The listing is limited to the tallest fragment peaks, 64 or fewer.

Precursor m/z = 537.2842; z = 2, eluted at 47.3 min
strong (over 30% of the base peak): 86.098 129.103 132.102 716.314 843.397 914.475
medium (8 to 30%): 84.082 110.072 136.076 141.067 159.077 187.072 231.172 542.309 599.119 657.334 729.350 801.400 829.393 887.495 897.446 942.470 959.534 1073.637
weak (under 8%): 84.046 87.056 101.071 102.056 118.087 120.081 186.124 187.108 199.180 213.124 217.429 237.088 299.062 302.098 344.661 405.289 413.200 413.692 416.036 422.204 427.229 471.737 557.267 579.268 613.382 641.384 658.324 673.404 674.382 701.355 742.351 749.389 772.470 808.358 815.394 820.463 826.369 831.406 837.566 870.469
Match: GEDVRTANVI
Match confidence: 99%
PTMs: none
Elemental formula: C44H76N14O17
Theoretical neutral mass: 1072.5513 Da
Precursor mass error: +2.4 ppm
Matched intensity: 56%
Backbone bonds with an ion: 8 of 9
Protein match: cGMP-dependent protein kinase 1 (PRKG1, Q13976)
Precursor neutral mass: 1072.554 Da
Order taken from the database: G1-E2
Assignments:
| m/z | ion |
|---|---|
| 84.046 | E-H2O immonium |
| 86.098 | L/I immonium |
| 87.056 | N immonium |
| 102.056 | E immonium |
| 132.102 | y1 |
| 159.077 | a2 |
| 187.072 | b2 |
| 231.172 | y2 |
| 302.098 | b3 |
| 413.200 | b8-H2O^2+ |
| 413.692 | b8-NH3^2+ |
| 422.204 | b8^2+ |
| 471.737 | b9^2+ |
| 557.267 | b5 |
| 658.324 | b6 |
| 673.404 | y6 |
| 701.355 | a7 |
| 729.350 | b7 |
| 772.470 | y7 |
| 826.369 | b8-NH3 |
| 843.397 | b8 |
| 870.469 | y8-NH3 |
| 887.495 | y8 |
| 914.475 | a9 |
| 942.470 | b9 |

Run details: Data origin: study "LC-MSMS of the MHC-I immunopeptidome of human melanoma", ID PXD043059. Source species: Homo sapiens. Conditions of this sample: extract: MHC class I immunoprecipitated peptides. Keep in mind that nobody digested this sample with a protease before measuring it. What were the spectra measured on? orbitrap.